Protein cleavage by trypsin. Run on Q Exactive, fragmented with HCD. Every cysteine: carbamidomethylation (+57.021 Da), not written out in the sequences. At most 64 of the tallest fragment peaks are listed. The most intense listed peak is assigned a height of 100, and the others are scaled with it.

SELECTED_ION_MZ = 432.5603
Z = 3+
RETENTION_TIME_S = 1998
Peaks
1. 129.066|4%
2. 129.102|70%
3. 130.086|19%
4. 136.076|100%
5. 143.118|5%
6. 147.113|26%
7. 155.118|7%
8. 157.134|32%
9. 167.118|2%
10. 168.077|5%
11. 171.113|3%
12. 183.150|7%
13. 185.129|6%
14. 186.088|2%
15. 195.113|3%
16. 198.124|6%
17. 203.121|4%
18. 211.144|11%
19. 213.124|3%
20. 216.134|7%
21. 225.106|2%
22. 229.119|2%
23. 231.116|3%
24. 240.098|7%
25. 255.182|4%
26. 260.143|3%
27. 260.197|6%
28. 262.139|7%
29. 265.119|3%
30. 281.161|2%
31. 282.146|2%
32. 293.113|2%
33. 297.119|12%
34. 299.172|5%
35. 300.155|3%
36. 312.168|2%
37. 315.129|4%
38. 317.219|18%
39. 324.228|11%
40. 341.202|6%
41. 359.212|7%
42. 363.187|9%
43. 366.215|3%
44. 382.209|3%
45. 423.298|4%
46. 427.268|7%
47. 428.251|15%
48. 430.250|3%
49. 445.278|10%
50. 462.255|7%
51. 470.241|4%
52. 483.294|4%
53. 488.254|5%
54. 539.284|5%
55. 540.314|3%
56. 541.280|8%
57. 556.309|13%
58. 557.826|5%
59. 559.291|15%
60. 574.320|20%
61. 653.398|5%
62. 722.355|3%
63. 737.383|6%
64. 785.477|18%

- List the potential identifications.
  1. KMVEAYEQGLK [0.99]

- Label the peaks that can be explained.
  129.102 [y1-H2O]; 130.086 [y1-NH3]; 136.076 [imm. Y]; 143.118 [internal GL-CO]; 147.113 [y1]; 171.113 [internal GL]; 186.088 [internal QG]; 203.121 [internal MV-CO]; 229.119 [internal VE]; 231.116 [internal MV]; 260.143 [b2]; 260.197 [y2]; 265.119 [internal YE-CO]; 282.146 [internal VEA-H2O]; 293.113 [internal YE]; 297.119 [internal EQG-H2O]; 299.172 [internal QGL]; 300.155 [internal VEA]; 315.129 [internal EQG]; 317.219 [y3]; 341.202 [b3-H2O]; 359.212 [b3]; 427.268 [y4-H2O]; 428.251 [y4-NH3]; 445.278 [y4]; 470.241 [b4-H2O]; 488.254 [b4]; 541.280 [b5-H2O]; 556.309 [y5-H2O]; 559.291 [b5]; 574.320 [y5]; 722.355 [b6]; 737.383 [y6]

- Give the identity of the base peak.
  For m/z 136.076, the assignment is imm. Y: the immonium ion of tyrosine.

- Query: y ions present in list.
  y1, y2, y3, y4, y5 and y6.

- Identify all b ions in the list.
  b2, b3, b4, b5 and b6.